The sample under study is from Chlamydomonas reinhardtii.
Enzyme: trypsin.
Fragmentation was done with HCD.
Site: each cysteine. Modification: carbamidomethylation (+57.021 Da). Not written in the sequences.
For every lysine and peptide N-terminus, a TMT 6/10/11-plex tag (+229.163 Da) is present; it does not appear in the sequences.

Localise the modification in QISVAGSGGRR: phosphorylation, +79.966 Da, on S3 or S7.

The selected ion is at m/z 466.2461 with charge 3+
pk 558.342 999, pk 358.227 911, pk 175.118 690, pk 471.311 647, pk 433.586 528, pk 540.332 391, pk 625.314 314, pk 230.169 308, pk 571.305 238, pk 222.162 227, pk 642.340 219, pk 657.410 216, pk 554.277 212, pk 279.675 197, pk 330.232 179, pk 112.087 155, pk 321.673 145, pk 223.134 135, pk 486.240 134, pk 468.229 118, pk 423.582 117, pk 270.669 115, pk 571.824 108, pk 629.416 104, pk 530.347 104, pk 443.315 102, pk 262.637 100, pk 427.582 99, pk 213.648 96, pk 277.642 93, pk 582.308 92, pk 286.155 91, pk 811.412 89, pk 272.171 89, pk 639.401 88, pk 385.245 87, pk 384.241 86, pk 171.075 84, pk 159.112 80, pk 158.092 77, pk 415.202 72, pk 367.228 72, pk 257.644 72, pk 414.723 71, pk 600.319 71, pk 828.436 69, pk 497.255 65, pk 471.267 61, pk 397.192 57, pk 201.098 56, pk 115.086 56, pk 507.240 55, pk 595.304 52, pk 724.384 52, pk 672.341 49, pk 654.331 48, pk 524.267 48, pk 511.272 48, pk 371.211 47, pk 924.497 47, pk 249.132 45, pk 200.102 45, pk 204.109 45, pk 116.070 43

The modification sits at S7, so the peptide is QISVAGS[Phospho]GGRR. Agreement with b3 at 558.342 and b4 at 657.410 is found for S7 but not for S3.

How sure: secure, 99%
Ion assignments:
175.118,y1
223.134,y4^2+
358.227,b1
471.311,b2
558.342,b3
657.410,b4
158.092,y1-NH3
371.211,y3-NH3
257.644,y5-H3PO4^2+
571.305,y6-H3PO4
286.155,y6-H3PO4^2+
642.340,y7-H3PO4
321.673,y7-H3PO4^2+
828.436,y9-H3PO4
414.723,y9-H3PO4^2+
471.267,y10-H3PO4^2+
540.332,b3-H2O
639.401,b4-H2O
330.232,a1
443.315,a2
530.347,a3
629.416,a4
433.586,p-H3PO4^3+
112.087,imm(R-NH3)
230.169,whole tag